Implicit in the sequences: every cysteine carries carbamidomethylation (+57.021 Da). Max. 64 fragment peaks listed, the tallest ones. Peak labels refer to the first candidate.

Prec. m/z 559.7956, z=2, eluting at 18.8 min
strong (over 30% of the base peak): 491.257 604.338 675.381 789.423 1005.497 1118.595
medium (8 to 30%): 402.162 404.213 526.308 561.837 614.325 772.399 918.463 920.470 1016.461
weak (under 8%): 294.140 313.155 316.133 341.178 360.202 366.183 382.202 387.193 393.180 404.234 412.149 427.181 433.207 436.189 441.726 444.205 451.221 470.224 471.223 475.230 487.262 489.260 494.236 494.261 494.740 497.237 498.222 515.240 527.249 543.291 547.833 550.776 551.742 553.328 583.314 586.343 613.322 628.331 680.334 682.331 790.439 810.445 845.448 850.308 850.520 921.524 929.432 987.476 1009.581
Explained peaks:
387.193: y3-NH3
402.162: internal SENA
427.181: b4-NH3
444.205: b4
451.221: y8-NH3++
491.257: y4
494.740: y9-NH3++
497.237: b5-H2O
498.222: b5-NH3
515.240: b5
604.338: y5
628.331: b6
675.381: y6
772.399: y7-NH3
789.423: y7
918.463: y8
987.476: y9-H2O
1005.497: y9
Leading candidate: ISENALSTQR
Confidence: confident
Elemental formula: C45H79N15O18 | Monoisotopic mass: 1117.5728 Da | Precursor mass error: +3.5 ppm | Intensity explained: 61% | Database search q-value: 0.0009 | Protein match: TonB-linked outer membrane protein, SusC/RagA family (SAMN05444388_10228, A0A1M5IBV6) | Measured neutral mass: 1117.577 Da | Termini: one end was not made by the enzyme | Order not fixed by the main ion series: S7-R10

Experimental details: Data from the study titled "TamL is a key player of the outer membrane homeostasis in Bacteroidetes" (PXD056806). Derived from Flavobacterium johnsoniae. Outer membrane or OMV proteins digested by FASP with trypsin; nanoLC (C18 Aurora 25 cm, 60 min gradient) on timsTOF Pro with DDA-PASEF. Conditions of this sample: medium: CYE medium. The protease used was trypsin. The instrument used was timsTOF Pro.